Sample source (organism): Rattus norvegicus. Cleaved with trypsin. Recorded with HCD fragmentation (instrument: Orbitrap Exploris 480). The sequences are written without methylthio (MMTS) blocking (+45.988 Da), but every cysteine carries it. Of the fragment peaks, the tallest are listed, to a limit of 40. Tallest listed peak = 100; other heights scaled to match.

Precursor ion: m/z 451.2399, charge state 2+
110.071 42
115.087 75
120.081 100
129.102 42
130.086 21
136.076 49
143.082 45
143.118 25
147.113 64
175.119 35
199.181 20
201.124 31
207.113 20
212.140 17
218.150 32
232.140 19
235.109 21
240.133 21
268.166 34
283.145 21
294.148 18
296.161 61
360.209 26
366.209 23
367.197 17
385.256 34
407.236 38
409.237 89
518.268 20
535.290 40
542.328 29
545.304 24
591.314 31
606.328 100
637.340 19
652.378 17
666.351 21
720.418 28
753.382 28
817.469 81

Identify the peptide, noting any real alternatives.
[-17.0265]-QAIAQLM[+15.9949]K (90%)

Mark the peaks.
| m/z | ion |
|---|---|
| 129.10 | y1-H2O+ |
| 130.09 | y1-NH3+ |
| 147.11 | y1+ |
| 268.17 | a3+ |
| 294.15 | y2+ |
| 296.16 | b3+ |
| 360.21 | y6++ |
| 367.20 | b4+ |
| 407.24 | y3+ |
| 518.27 | y4-NH3+ |
| 535.29 | y4+ |
| 542.33 | y5-CH4SO+ |
| 591.31 | b6-NH3+ |
| 606.33 | y5+ |

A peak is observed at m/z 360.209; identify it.
Ion y6++ is the peak at m/z 360.209: the last 6 residues (IAQLMK), charge 2+.